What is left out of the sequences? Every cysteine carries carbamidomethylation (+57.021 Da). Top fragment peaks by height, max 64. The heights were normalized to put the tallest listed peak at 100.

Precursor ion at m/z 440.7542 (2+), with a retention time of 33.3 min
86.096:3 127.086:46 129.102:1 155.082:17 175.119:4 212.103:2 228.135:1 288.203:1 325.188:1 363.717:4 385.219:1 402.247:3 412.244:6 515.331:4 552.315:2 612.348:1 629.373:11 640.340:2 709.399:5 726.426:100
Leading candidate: GPPNLNIR - 99%
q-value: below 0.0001 | Source protein: Uncharacterized protein (TGME49_248740, S8G0I2) | Observed mass: 879.494 Da
Annotated peaks: y1 (175.119); y2 (288.203); y3 (402.247); y4 (515.331); y5 (629.373); y6 (726.426); y6++ (363.717); y7++ (412.244); b2 (155.082); y3-NH3 (385.219); y5-NH3 (612.348); y6-NH3 (709.399); a2 (127.086); internal PN (212.103); internal NL (228.135); internal PNL (325.188); internal PNLNI (552.315); immonium L/I (86.096)

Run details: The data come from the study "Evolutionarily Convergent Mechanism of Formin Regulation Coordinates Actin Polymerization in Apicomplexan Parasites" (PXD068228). Taxonomy: Toxoplasma gondii ME49. The sample: strain: ME49; extract: in-gel tryptic digest. Protein cleavage by trypsin. Measurements were performed with Orbitrap Eclipse as the instrument.